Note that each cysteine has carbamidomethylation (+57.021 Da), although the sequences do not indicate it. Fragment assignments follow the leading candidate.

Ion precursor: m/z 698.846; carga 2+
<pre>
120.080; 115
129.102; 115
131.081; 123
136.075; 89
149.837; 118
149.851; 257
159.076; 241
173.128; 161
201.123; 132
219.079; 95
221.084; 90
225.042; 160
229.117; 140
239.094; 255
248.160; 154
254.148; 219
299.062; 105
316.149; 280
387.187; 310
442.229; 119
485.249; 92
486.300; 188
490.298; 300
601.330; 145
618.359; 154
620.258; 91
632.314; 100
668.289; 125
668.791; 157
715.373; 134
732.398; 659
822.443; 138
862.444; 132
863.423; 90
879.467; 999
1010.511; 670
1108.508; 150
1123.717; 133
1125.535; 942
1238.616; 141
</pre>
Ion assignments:
y2	248.160
y3	490.298
y4	618.359
y5	732.398
y6	879.467
y7	1010.511
y8	1125.535
y9	1238.616
b2	159.076
b4	387.187
y1-H2O	129.102
y4-NH3	601.330
y5-NH3	715.373
y6-NH3	862.444
y8-NH3	1108.508
b3-H2O	254.148
a2	131.081
int SL-CO	173.128
int SL	201.123
int LD	229.117
int SLD	316.149
int NQK[GG]	485.249
int FNQK[GG]	632.314
immonium F	120.080
Interpretation: ASLDMFNQK[GG]TK (high, 98%)
Elemental formula: C59H97N17O20S | Monoisotopic mass: 1395.6816 Da | Share of listed intensity explained: 75% | Backbone bonds with an ion: 8 of 10 | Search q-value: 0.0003 | Source protein: Hydroxymethylglutaryl-CoA synthase, mitochondrial (Hmgcs2, P54869) | Residues: 359-369 | Observed mass: 1395.677 Da | Residues whose order the peaks leave open: A1-S2, T10-K11

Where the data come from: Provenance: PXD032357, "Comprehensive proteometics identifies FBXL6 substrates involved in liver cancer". The sample material stems from Mus musculus. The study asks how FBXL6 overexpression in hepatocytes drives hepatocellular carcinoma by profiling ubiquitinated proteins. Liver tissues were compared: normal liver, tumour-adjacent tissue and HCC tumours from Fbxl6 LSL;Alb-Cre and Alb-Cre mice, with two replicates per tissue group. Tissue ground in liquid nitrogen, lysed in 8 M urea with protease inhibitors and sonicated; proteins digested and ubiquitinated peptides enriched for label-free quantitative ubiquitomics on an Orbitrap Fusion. Experimental condition: material: liver tissue; health: tumour-adjacent tissue. The peptides result from digestion with trypsin. The fragmentation method was HCD, and the measurements were made on Orbitrap Fusion.